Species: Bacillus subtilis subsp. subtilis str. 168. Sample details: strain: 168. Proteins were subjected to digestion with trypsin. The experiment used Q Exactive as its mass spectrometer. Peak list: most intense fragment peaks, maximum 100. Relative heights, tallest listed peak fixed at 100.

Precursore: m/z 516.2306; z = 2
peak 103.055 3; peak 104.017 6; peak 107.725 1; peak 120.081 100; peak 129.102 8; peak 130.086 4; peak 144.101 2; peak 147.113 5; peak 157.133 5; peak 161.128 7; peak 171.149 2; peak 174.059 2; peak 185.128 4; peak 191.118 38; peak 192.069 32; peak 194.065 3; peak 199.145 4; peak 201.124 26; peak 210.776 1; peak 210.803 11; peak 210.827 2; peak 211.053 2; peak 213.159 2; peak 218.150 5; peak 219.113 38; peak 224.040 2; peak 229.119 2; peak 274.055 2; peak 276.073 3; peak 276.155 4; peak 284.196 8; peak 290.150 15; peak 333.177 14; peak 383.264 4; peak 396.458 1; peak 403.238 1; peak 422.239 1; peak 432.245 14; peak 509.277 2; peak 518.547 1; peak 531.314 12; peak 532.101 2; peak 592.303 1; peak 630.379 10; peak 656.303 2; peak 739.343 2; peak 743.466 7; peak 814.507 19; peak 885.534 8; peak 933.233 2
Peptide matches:
1. DLM(ox)M(ox)SGFAK - 0.99
Formula: C43H70N10O15S2; Mass error: +0.3 ppm; Bond coverage: 6 of 8; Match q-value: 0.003; Observed mass: 1030.447 Da; Stretches of unproven order: D1-L2, G6-F7
Fragment annotation: 120.081: immonium F | 201.124: a2+ | 129.102: y1-H2O+ | 218.150: y2+ | 147.113: y1+ | 130.086: y1-NH3+ | 739.343: y7-CH4SO+ | 656.303: y6+ | 229.119: b2+ | 509.277: y5+ | 422.239: y4+